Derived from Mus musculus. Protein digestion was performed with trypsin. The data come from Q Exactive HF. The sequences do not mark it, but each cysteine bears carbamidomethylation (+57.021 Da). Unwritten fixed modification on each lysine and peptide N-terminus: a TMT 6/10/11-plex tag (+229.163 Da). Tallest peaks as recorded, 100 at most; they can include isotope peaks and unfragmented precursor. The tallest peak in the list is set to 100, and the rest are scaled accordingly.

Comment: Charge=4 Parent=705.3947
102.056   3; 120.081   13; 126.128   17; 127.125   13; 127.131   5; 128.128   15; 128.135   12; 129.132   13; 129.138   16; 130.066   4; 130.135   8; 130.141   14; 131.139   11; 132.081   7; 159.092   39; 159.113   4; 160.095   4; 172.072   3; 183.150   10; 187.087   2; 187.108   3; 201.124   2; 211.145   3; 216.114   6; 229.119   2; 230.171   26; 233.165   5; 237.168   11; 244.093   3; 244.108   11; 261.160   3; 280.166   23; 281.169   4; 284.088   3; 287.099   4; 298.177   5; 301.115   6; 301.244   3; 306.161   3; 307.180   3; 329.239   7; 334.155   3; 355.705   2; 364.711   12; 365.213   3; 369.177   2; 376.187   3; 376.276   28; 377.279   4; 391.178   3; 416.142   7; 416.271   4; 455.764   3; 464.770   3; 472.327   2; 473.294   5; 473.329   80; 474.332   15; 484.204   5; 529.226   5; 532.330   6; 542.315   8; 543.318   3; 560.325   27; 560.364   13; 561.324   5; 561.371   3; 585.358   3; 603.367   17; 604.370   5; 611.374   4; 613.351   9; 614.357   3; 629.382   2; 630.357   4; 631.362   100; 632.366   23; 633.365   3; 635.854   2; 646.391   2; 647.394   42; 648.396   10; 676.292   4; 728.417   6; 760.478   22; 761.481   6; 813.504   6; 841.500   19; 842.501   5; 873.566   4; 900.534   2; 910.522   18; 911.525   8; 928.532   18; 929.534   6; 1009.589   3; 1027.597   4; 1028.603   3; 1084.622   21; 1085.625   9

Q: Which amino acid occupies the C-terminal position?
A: It is lysine (K).

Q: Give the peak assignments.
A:
376.276 y1
473.329 y2
237.168 y2++
560.364 y3
647.394 y4
760.478 y5
873.566 y6
329.239 b1
416.271 b2
473.294 b3
560.325 b4
631.362 b5
728.417 b6
841.500 b7
928.532 b8
1027.597 b9
1084.622 b10
629.382 y4-H2O
542.315 b4-H2O
613.351 b5-H2O
910.522 b8-H2O
1009.589 b9-H2O
301.244 a1
532.330 a4
603.367 a5
813.504 a7
900.534 a8
159.113 int SV-CO
172.072 int GN
183.150 int PI-CO
187.108 int SV
201.124 int IS
211.145 int PI
216.114 int GW-CO
229.119 int LD
233.165 int FL-CO
244.093 int NE
244.108 int GW
261.160 int FL
280.166 int PIS-H2O
287.099 int DGN
298.177 int PIS
301.115 int GNE
306.161 int WF-CO
334.155 int WF
376.187 int FLD
391.178 int GWF
416.142 int DGNE
102.056 immonium E
120.081 immonium F
159.092 immonium W
230.171 cleaved tag
126.128 reporter ion
127.125 reporter ion
127.131 reporter ion
128.128 reporter ion
128.135 reporter ion
129.132 reporter ion
129.138 reporter ion
130.135 reporter ion
130.141 reporter ion
131.139 reporter ion
160.095 immonium W M+1
281.169 int PIS-H2O M+1
377.279 y1 M+1
474.332 y2 M+1
543.318 b4-H2O M+1
561.324 b4 M+1
561.371 y3 M+1
604.370 a5 M+1
614.357 b5-H2O M+1
632.366 b5 M+1
633.365 b5 M+2
648.396 y4 M+1
761.481 y5 M+1
842.501 b7 M+1
911.525 b8-H2O M+1
929.534 b8 M+1
1028.603 b9 M+1
1085.625 b10 M+1

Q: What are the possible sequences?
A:
1. VSGSAPISVGWFLDGNEIISSPK (99%)

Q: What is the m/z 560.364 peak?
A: The peak at m/z 560.364 is the ion y3, which here means the last 3 residues (SPK), charge 1+.

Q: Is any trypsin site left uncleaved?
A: No.

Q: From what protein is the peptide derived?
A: Titin (Ttn, A2ASS6), residues 7652 to 7674.

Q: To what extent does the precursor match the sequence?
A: The calculated m/z comes out at 705.3902, for an error of +6.3 ppm.